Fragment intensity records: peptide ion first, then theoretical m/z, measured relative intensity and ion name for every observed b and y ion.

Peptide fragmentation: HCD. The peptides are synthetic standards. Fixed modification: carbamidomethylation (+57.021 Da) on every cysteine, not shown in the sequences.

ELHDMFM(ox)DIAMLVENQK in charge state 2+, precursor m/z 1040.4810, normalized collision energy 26
380.193: 33 <b3>
389.214: 33 <y3>
495.220: 17 <b4>
518.257: 50 <y4>
617.325: 33 <y5>
626.260: 17 <b5>
730.409: 33 <y6>
919.418: 100 <y15^2>
932.487: 17 <y8>
975.960: 17 <y16^2>

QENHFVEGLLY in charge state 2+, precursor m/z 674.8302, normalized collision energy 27
182.081: 30 <y1>
295.165: 46 <y2>
378.177: 1 <b6^2>
442.698: 3 <b7^2>
471.209: 37 <b8^2>
509.210: 2 <b4>
527.751: 20 <b9^2>
594.313: 1 <y5>
656.279: 8 <b5>
755.347: 11 <b6>
884.390: 10 <b7>
941.411: 55 <b8>
1054.495: 100 <b9>
1167.579: 15 <b10>

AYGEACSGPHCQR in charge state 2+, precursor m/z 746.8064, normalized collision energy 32
175.119: 20 <y1>
235.108: 31 <b2>
292.129: 22 <b3>
303.178: 9 <y2>
421.172: 27 <b4>
463.208: 48 <y3>
492.209: 7 <b5>
501.206: 21 <y8^2>
536.724: 40 <y9^2>
601.245: 17 <y10^2>
629.756: 100 <y11^2>
697.320: 45 <y5>
711.288: 42 <y12^2>
754.341: 56 <y6>
796.293: 7 <b8>
841.373: 70 <y7>
1001.404: 81 <y8>
1030.405: 5 <b10>
1072.441: 78 <y9>
1201.484: 8 <y10>
1258.505: 57 <y11>

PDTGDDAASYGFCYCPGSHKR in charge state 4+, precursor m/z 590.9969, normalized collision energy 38
175.119: 24 <y1>
213.087: 14 <b2>
303.214: 8 <y2>
314.135: 10 <b3>
341.193: 8 <y6^2>
371.156: 2 <b4>
388.839: 1 <y9^3>
421.208: 8 <y7^2>
440.273: 6 <y3>
486.183: 23 <b5>
502.740: 4 <y8^2>
527.305: 5 <y4>
582.755: 16 <y9^2>
584.326: 11 <y5>
601.210: 35 <b6>
656.290: 7 <y10^2>
672.247: 13 <b7>
681.379: 100 <y6>
684.800: 18 <y11^2>
743.284: 4 <b8>
766.332: 4 <y12^2>
809.848: 2 <y13^2>
830.316: 3 <b9>
841.410: 35 <y7>
1004.473: 24 <y8>
1164.504: 11 <y9>
1311.572: 1 <y10>
1368.594: 3 <y11>

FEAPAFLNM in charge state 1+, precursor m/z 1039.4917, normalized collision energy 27
264.101: 11 <y2>
277.118: 7 <b2>
348.155: 17 <b3>
377.185: 4 <y3>
445.208: 6 <b4>
516.245: 22 <b5>
524.254: 9 <y4>
663.314: 39 <b6>
692.344: 100 <y6>
763.381: 31 <y7>
776.398: 37 <b7>
890.441: 7 <b8>

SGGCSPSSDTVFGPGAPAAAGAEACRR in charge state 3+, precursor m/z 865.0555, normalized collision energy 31
145.061: 9 <b2>
175.119: 9 <y1>
202.082: 12 <b3>
362.113: 15 <b4>
410.198: 3 <y7^2>
449.145: 15 <b5>
481.235: 6 <y9^2>
562.288: 6 <y4>
565.280: 33 <y11^2>
600.799: 3 <y12^2>
677.836: 39 <y14^2>
706.347: 73 <y15^2>
779.881: 85 <y16^2>
829.415: 27 <y17^2>
879.939: 39 <y18^2>
937.452: 18 <y19^2>
980.968: 24 <y20^2>
1024.484: 21 <y21^2>
1073.011: 100 <y22^2>
1116.527: 30 <y23^2>

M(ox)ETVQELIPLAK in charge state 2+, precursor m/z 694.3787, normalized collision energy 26
147.113: 4 <y1>
218.150: 8 <y2>
277.085: 31 <b2>
331.234: 2 <y3>
378.133: 17 <b3>
428.287: 100 <y4>
456.282: 2 <y8^2>
477.201: 6 <b4>
541.371: 13 <y5>
605.260: 4 <b5>
654.455: 11 <y6>
734.303: 5 <b6>
783.497: 16 <y7>
847.387: 9 <b7>
911.556: 32 <y8>
960.471: 11 <b8>
1010.624: 17 <y9>
1111.672: 21 <y10>
1240.715: 2 <y11>

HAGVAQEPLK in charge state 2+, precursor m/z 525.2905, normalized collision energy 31
147.113: 34 <y1>
209.103: 100 <b2>
260.197: 7 <y2>
266.125: 7 <b3>
282.648: 4 <b6^2>
347.169: 15 <b7^2>
357.250: 90 <y3>
365.193: 21 <b4>
395.696: 13 <b8^2>
436.230: 13 <b5>
486.292: 9 <y4>
564.289: 20 <b6>
614.351: 5 <y5>
685.388: 21 <y6>
693.331: 85 <b7>
784.456: 6 <y7>
790.384: 9 <b8>
841.478: 95 <y8>
903.468: 23 <b9>
912.515: 58 <y9>

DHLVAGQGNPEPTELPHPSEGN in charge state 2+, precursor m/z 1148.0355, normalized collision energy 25
253.093: 41 <b2>
366.177: 88 <b3>
465.246: 88 <b4>
503.210: 76 <y5>
536.283: 66 <b5>
593.304: 20 <b6>
640.269: 5 <y6>
721.363: 41 <b7>
737.321: 66 <y7>
778.384: 22 <b8>
850.405: 24 <y8>
892.427: 100 <b9>
896.934: 15 <b17^2>
915.916: 5 <y18^2>
979.448: 7 <y9>
988.977: 7 <b19^2>
989.480: 12 <b10>
1021.993: 22 <y20^2>
1053.498: 17 <b20^2>
1082.009: 12 <b21^2>
1090.522: 24 <y21^2>
1118.522: 54 <b11>
1177.548: 54 <y11>
1403.644: 39 <y13>
1445.666: 7 <b14>
1558.750: 7 <b15>

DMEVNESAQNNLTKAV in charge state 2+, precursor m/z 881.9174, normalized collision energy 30
118.086: 2 <y1>
189.123: 5 <y2>
247.075: 49 <b2>
317.218: 25 <y3>
376.117: 100 <b3>
418.266: 17 <y4>
475.186: 16 <b4>
531.350: 6 <y5>
589.229: 4 <b5>
645.393: 6 <y6>
694.362: 1 <y13^2>
718.271: 10 <b6>
758.884: 3 <y14^2>
759.436: 11 <y7>
805.303: 1 <b7>
876.340: 2 <b8>
887.495: 8 <y8>
958.532: 12 <y9>
1004.399: 1 <b9>
1045.564: 25 <y10>
1174.606: 9 <y11>
1288.649: 23 <y12>
1345.569: 2 <b12>
1387.718: 5 <y13>

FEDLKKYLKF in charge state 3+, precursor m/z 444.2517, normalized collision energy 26
166.086: 40 <y1>
277.118: 22 <b2>
294.181: 8 <y2>
349.715: 4 <y5^2>
381.213: 4 <b6^2>
392.145: 14 <b3>
407.265: 2 <y3>
413.763: 5 <y6^2>
470.305: 27 <y7^2>
519.287: 12 <b8^2>
527.818: 66 <y8^2>
570.329: 9 <y4>
583.334: 44 <b9^2>
592.340: 100 <y9^2>
698.424: 9 <y5>
826.519: 2 <y6>
1037.567: 3 <b8>